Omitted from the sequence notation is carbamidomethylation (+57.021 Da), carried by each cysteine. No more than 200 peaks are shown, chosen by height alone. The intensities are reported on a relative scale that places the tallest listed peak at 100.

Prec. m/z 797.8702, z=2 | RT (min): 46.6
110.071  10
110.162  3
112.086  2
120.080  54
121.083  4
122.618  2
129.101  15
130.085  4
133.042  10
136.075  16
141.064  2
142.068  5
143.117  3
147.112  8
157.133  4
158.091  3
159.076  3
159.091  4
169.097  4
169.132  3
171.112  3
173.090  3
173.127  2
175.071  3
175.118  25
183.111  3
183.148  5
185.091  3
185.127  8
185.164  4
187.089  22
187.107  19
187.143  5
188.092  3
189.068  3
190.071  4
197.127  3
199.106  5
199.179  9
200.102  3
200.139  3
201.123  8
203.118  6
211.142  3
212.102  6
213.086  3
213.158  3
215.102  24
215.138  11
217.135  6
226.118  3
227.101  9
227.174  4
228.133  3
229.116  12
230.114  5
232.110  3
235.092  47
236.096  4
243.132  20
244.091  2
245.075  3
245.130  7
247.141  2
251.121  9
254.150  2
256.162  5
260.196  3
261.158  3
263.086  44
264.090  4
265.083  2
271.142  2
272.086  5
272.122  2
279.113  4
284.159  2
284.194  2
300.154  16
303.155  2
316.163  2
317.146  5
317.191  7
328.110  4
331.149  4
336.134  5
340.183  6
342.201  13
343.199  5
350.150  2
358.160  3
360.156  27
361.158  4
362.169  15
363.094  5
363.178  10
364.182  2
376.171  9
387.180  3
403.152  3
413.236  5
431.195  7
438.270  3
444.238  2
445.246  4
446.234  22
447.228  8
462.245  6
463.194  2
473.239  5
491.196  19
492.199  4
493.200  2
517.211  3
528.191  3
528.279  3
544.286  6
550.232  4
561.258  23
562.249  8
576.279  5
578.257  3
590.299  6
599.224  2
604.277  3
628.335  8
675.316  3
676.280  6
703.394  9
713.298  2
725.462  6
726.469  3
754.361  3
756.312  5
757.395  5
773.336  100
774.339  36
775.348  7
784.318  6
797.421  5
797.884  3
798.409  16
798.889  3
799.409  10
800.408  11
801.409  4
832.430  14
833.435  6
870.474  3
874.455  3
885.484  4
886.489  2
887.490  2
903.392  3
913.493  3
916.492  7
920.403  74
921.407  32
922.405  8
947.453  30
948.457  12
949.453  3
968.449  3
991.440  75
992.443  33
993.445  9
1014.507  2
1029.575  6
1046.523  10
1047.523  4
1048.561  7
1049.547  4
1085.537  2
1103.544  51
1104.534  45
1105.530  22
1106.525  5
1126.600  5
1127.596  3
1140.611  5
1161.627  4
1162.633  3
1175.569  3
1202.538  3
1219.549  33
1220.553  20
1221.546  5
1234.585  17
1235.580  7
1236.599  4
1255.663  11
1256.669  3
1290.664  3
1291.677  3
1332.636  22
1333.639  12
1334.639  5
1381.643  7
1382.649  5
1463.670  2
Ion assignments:
y1 +R	175.118
y3 +AA	317.191
y4 +E	446.234
y5 +D	561.258
y6 +D	676.280
y7 +P	773.336
y8 +F	920.403
y9 +A	991.440
y11 +DL	1219.549
y12 +L	1332.636
y13 +M	1463.670
b2 +MM	263.086
b3 +L	376.171
b4 +D	491.196
b5 +L	604.277
b6 +A	675.316
y1-NH3	158.091
y7-NH3	756.312
b2-H2O	245.075
b3-H2O	358.160
a2	235.092
int LA-CO	157.133
int PD-CO	185.091
int LA	185.127
int LD-CO	201.123
int PD	213.086
int ML-CO	217.135
int LD	229.116
int ML	245.130
int EAA	272.122
int DLA	300.154
int AFP	316.163
int PDD	328.110
int LDL	342.201
int MLD	360.156
int LDLA	413.236
int MLDL	473.239
int PDDEA	528.191
int PDDEAA	599.224
imm R-NH3	112.086
imm F	120.080
imm F+i	121.083
a2+i	236.096
b2+i	264.090
int MLD+i	361.158
b4+i	492.199
b4+2i	493.200
y7+i	774.339
y7+2i	775.348
y8+i	921.407
y8+2i	922.405
y9+i	992.443
y9+2i	993.445
y11+i	1220.553
y12+i	1333.639
y12+2i	1334.639
Candidate: MMLDLAFPDDEAAR
Certainty: confident
Mods: none | Theoretical neutral mass: 1593.7167 Da | Precursor error: +5.7 ppm | Matched intensity: 50% | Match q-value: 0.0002

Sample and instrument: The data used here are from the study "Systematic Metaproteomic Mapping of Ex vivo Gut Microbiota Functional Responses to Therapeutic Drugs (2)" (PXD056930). The sample: organism: human gut metagenome; material: feces (ex vivo cultured gut microbiota). Proteolysis: trypsin. Fragmentation was carried out by HCD, with Orbitrap Exploris 480 as the instrument.